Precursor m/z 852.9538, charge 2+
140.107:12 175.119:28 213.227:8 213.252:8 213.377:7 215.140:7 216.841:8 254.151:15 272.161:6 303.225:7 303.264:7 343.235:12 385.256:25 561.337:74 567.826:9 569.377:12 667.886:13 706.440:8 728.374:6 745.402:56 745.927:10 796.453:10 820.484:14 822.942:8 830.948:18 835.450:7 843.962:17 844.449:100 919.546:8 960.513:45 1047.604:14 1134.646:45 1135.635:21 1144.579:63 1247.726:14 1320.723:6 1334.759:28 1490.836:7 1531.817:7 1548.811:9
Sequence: RFK[Propionyl]AADLNGDLTATR, probability 0.35
Precursor neutral mass: 1703.893 Da
Interpreted peaks:
ion	m/z
y1 +R	175.119
y5	561.337
y9	960.513
y14	1548.811
b6	745.402
b10	1144.579
b6-17	728.374
p-17^2	844.449
internal LT	215.140

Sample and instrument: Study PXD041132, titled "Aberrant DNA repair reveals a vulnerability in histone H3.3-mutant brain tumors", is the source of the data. The sample is from Homo sapiens. Sample details: strain: U2OS; material: cells (histone gel bands from total extract). Enzymatic digestion was performed using trypsin. Instrument: Q Exactive HF, HCD.